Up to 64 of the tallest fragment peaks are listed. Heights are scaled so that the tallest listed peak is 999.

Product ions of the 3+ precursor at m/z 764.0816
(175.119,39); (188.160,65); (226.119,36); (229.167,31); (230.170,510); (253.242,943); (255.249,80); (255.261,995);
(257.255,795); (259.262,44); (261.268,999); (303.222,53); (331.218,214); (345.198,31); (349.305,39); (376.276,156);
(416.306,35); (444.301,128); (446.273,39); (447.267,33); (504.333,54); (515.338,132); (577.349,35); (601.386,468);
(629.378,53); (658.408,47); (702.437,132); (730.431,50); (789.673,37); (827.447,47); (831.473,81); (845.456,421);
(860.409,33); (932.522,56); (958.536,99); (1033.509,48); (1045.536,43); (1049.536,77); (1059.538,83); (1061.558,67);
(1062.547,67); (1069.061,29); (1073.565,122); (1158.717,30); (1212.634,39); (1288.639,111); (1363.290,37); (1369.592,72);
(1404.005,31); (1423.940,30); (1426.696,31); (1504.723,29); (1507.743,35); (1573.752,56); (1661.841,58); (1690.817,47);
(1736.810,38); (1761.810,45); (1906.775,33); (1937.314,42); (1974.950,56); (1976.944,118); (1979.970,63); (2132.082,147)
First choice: [+229.1629]-TIANTDLDRETETPQK[+229.1629]
Match probability: 99%
Monoisotopic mass: 2289.2218 Da; Precursor error: +0.5 ppm; Backbone bonds with an ion: 15 of 15; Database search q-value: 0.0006; Observed mass: 2289.223 Da; Order not fixed by the main ion series: none
Matched peaks:
intact tag	230.170
a1	303.222
b1	331.218
y1	376.276
a2	416.306
b2	444.301
y2	504.333
b3	515.338
y3	601.386
b4	629.378
y4	702.437
b5	730.431
b6-H2O	827.447
y5	831.473
b6	845.456
y6	932.522
b7	958.536
y7	1061.558
b8	1073.565
b9-NH3	1212.634
y12	1661.841

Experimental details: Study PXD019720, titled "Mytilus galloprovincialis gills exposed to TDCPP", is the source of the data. Species of origin: Mytilus galloprovincialis. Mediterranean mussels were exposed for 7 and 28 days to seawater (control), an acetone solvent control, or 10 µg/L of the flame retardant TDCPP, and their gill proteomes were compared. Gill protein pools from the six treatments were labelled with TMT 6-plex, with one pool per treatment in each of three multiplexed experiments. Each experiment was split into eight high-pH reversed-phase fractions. Sample details: run type: fraction series; material: gills; mixed conditions: control, solvent control (acetone) and TDCPP 10 µg/L at 7 and 28 days; extract: high pH reversed-phase peptide fraction; fraction: fraction 3. The protease used was trypsin. The spectra were recorded on LTQ Orbitrap Elite.